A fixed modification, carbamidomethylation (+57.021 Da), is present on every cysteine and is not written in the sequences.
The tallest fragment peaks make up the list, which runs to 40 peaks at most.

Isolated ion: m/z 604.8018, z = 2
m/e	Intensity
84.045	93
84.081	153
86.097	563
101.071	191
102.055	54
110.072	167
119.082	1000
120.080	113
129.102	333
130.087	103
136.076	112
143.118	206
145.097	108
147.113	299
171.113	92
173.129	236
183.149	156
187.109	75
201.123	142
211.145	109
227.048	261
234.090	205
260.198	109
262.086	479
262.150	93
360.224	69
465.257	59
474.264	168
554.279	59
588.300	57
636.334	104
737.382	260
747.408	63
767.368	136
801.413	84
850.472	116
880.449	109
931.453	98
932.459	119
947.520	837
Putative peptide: TCPLTFENVK
Confidence in the match: 99%
Calculated mass: 1207.5907 Da
Share of listed intensity explained: 56%
Measured neutral mass: 1207.589 Da
Ions assigned:
84.045  Imm-E-H2O
84.081  Imm-K-NH3
86.097  Imm-L/I
102.055  Imm-E
120.080  Imm-F
129.102  y1-H2O
130.087  y1-NH3
147.113  y1
183.149  int. PL-CO
211.145  int. PL
234.090  a2
262.086  b2
360.224  y3
465.257  y8-H2O++
474.264  y8++
554.279  y9++
588.300  int. PLTFE
636.334  y5
737.382  y6
850.472  y7
947.520  y8

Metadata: The sample was sourced from Homo sapiens. Sample details: run type: fraction series; strain: Hep3B; material: cells; health: hepatocellular carcinoma; method: Q Exactive, data-dependent LC-MS/MS; fraction: fraction 3. Which fragmentation method? HCD.